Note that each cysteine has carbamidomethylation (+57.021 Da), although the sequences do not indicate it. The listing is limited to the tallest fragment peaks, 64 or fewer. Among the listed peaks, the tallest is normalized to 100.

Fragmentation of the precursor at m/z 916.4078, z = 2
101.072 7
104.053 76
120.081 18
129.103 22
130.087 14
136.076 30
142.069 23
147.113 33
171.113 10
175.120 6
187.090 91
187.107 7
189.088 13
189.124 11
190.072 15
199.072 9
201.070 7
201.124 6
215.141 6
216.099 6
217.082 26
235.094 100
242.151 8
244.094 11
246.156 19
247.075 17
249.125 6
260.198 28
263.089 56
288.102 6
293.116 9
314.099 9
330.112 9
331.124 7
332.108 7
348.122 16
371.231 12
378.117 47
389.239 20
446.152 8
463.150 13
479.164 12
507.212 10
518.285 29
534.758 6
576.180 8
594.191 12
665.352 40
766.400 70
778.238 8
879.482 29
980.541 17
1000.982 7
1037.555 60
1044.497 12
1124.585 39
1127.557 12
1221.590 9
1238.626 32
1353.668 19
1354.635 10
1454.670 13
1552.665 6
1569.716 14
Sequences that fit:
  MMDTDNSGTITFEELK | 0.99
PTMs: none
Molecular formula: C76H122N18O30S2
Monoisotopic mass: 1830.8016 Da
Mass error: -0.3 ppm
Explained intensity: 73%
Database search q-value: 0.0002
Organism: Marchantia polymorpha
Matched peaks: 104.05 [Imm-M], 120.08 [Imm-F], 129.10 [y1-H2O], 130.09 [y1-NH3], 147.11 [y1], 189.09 [internal DT-CO], 199.07 [internal DT-H2O], 215.14 [internal TI], 217.08 [internal DT], 235.09 [a2], 247.08 [internal MD], 249.13 [internal TF], 260.20 [y2], 263.09 [b2], 314.10 [internal DTD-H2O], 330.11 [internal MDT-H2O], 331.12 [internal TDN], 332.11 [internal DTD], 348.12 [internal MDT], 371.23 [y3-H2O], 378.12 [b3], 389.24 [y3], 446.15 [internal DTDN], 463.15 [internal MDTD], 479.16 [b4], 507.21 [internal TFEE], 518.29 [y4], 576.18 [b5-H2O], 594.19 [b5], 665.35 [y5], 766.40 [y6], 778.24 [b7-NH3], 879.48 [y7], 980.54 [y8], 1037.56 [y9], 1124.59 [y10], 1238.63 [y11], 1353.67 [y12]

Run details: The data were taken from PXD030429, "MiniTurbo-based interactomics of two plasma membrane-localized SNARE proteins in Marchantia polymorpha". The biological material was derived from Marchantia polymorpha. Enzymatic digestion was performed using trypsin. Recorded with HCD fragmentation (instrument: Q Exactive).